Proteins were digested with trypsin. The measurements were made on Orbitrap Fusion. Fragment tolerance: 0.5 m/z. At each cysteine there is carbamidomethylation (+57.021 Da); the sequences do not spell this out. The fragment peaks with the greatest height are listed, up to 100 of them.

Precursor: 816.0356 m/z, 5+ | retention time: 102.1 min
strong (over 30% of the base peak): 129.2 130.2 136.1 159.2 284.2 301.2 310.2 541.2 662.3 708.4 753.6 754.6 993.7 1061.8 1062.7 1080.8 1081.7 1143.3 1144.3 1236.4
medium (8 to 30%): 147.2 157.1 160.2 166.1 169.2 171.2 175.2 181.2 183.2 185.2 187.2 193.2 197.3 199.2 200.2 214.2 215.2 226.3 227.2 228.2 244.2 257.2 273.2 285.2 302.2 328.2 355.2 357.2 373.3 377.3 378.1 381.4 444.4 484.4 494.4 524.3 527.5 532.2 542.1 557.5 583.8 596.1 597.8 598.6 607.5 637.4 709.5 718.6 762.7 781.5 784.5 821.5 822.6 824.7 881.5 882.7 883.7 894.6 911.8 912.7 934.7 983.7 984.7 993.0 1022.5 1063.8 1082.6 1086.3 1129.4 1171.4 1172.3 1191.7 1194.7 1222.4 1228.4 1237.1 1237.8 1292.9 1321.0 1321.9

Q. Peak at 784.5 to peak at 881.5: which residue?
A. The distance between the peaks is 97.0, which fits the residue mass of proline (P), 97.1.

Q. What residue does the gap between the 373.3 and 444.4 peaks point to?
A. It works out to 71.1, which fits alanine (A) (residue mass 71.0).

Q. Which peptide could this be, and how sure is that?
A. YHPKEEPSLIQIDSERAQYWLGVGAQPTEPVLALLK (confident)

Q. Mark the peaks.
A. [(129.2, "y1-H2O"), (136.1, "Y immonium"), (147.2, "y1"), (159.2, "W immonium"), (273.2, "a2"), (301.2, "b2"), (328.2, "b5++"), (373.3, "y3"), (444.4, "y4"), (541.2, "y10++ or b9++"), (557.5, "y5"), (637.4, "b5-H2O"), (662.3, "b11++"), (708.4, "b18+++"), (718.6, "b12++ or y14++"), (753.6, "y7"), (754.6, "y7 isotope"), (784.5, "b6"), (881.5, "b7"), (882.7, "y8"), (883.7, "y8 isotope"), (983.7, "y9"), (984.7, "y9 isotope"), (1061.8, "b18++"), (1080.8, "y10"), (1143.3, "b19++"), (1194.7, "b10"), (1236.4, "b20++"), (1292.9, "b21++")]

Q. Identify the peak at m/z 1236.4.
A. At m/z 1236.4 the ion is b20++, which denotes the first 20 residues (YHPKEEPSLIQIDSERAQYW), charge 2+.